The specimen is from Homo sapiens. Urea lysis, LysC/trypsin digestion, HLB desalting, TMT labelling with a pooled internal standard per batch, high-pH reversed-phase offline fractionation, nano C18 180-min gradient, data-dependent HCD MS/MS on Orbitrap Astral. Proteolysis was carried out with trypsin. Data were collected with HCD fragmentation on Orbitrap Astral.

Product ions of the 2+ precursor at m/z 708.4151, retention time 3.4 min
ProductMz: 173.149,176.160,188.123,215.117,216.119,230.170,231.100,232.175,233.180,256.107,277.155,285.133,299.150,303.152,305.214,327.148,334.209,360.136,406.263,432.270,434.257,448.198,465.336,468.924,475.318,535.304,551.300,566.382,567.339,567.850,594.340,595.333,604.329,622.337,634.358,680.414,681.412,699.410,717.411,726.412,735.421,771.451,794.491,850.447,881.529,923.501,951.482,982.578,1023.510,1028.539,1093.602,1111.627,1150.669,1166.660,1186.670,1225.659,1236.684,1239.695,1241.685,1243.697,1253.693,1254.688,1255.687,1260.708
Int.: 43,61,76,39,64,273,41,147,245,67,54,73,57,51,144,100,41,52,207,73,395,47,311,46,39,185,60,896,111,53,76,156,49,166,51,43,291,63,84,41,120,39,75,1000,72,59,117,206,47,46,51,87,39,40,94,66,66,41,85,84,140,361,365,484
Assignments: y3+ at 681.412; y5+ at 881.529; y6+ at 982.578; b1+ at 434.257; b2+ at 535.304; b4+ at 735.421; b4-H2O+ at 717.411; a1+ at 406.263; p-H2O++ at 699.410; intact tag at 305.214
ID: [TMTpro]-ETTVETK[TMTpro] (prob. 70%)
Neutral mass: 1414.816 Da